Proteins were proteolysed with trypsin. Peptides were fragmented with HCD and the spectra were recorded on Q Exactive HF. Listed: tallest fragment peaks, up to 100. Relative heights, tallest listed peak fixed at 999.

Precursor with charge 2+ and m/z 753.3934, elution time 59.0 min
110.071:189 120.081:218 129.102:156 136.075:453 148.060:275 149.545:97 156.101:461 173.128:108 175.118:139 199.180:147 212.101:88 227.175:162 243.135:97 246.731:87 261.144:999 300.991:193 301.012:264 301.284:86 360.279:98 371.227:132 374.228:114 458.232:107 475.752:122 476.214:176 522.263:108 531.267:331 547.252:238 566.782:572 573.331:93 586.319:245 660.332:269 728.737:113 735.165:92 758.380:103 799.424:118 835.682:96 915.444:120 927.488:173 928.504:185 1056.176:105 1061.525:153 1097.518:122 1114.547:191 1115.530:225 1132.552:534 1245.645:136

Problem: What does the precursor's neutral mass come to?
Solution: From (m/z − 1.00728) × 2 we get 1504.772 Da.

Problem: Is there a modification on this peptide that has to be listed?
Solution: Yep: lactylation on K3.

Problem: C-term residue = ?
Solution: Glutamate, E.

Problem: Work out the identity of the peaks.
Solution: imm Y = 136.08; y1 = 148.06; int(IL-CO) = 199.18; int(IL) = 227.18; y2-H2O = 243.14; y2 = 261.14; b3 = 371.23; y3 = 374.23; b8-H2O(2+) = 458.23; int(PSYQ) = 476.21; b9-H2O(2+) = 522.26; b9(2+) = 531.27; int(PSYQA) = 547.25; b10(2+) = 566.78; b5 = 586.32; int(PSYQAI) = 660.33; b9 = 1061.53; b10-H2O = 1114.55; b10-NH3 = 1115.53; b10 = 1132.55; b11 = 1245.65

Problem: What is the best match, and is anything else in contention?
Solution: IGK[+72.0211]NTPSYQAILE - 90%

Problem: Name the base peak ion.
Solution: The annotation at m/z 261.144 is y2, which stands for the last 2 residues (LE), charge 1+.

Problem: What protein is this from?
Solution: Fructose-bisphosphate aldolase (LOC113208513, A0A6J1SS56, Frankliniella occidentalis), residues 154 to 166 (other genes whose proteins hold it: 1).

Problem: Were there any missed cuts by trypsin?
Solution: None were missed.